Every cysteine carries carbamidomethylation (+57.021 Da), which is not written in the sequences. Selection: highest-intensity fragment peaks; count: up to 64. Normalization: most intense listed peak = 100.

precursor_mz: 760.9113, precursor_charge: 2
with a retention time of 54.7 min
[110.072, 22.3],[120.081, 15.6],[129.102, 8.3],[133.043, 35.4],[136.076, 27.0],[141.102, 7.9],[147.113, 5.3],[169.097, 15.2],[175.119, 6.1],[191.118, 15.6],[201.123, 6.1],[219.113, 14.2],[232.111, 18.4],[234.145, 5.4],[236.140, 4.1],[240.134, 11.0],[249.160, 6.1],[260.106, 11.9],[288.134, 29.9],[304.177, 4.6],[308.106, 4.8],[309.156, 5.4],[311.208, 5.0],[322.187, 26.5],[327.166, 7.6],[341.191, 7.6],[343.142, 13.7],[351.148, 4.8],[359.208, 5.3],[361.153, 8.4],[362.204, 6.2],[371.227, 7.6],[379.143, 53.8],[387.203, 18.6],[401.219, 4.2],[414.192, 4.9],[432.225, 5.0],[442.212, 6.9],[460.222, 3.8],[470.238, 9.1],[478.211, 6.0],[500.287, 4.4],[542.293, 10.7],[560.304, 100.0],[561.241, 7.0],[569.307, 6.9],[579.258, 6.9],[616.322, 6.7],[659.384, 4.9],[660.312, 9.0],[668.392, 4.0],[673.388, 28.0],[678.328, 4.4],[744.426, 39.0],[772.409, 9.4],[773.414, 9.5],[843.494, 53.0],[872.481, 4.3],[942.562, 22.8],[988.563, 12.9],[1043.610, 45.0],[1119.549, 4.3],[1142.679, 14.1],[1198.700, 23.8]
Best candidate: AFCVTVVALPTQSK
Certainty: 0.99
Other candidates: -
Mods: only the fixed ones | Precursor mass error: +0.8 ppm | Backbone bonds with an ion: 11 of 13 | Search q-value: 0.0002
Annotated peaks:
  560.304 y5
  379.143 b3
  843.494 y8
  1043.610 y10
  744.426 y7
  133.043 imm. C(cam)
  673.388 y6
  942.562 y9
  232.111 int. CV-28
  120.081 imm. F
  191.118 a2
  219.113 b2
  1142.679 y11
  343.142 int. CVT-18
  260.106 int. CV
  542.293 y5-18
  660.312 b6-18
  361.153 int. CVT
  129.102 y1-18
  371.227 int. TVVA
  327.166 int. PTQ
  579.258 b5
  362.204 y3
  201.123 int. VT
  478.211 b4
  234.145 y2
  309.156 int. PTQ-18
  147.113 y1
  308.106 int. FC
  351.148 a3
  678.328 b6
  460.222 int. CVTV

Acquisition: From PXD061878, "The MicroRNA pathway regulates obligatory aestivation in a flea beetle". Species of origin: Psylliodes chrysocephalus. Sample conditions: material: whole body, adult females (pool of 4). The proteins were cleaved with trypsin. Acquired on Q Exactive with HCD.